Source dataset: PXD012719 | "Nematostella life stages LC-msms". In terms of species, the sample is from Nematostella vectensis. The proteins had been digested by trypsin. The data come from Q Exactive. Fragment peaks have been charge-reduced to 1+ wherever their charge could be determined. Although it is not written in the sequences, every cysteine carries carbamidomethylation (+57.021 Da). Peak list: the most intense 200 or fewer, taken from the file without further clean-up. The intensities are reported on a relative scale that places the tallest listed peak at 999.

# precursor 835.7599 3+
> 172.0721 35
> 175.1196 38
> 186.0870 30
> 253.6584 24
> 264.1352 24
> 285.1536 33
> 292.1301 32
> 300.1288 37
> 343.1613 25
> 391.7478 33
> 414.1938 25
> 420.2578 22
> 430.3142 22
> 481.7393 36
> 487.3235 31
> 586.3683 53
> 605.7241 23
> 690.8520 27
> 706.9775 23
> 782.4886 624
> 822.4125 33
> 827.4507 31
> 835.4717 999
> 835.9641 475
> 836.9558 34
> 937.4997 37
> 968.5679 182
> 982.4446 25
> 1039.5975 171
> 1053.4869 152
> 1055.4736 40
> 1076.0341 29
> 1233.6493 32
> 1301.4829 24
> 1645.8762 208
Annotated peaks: [(175.1196, "y1 +R"), (586.3683, "y5"), (782.4886, "y7 +PV"), (391.7478, "y7(2+)"), (968.5679, "y8 +W"), (1039.5975, "y9 +A"), (172.0721, "b1 +[Carbamyl]-Q"), (285.1536, "b2 +I"), (414.1938, "b3 +E"), (822.4125, "b7"), (982.4446, "b8 +C"), (1053.4869, "b9 +A"), (186.0870, "internal-QG"), (343.1613, "internal-LGDG")]
Possible peptides:
1. [Carbamyl]-QIEGHTICALGDGAAWPVQGLIR 0.90
Modified residues: carbamylation on the N-terminus | Theoretical neutral mass: 2504.2594 Da | Mass error: -0.6 ppm | Matched intensity: 40% | Cleavages seen: 11 of 22 | Precursor neutral mass: 2504.258 Da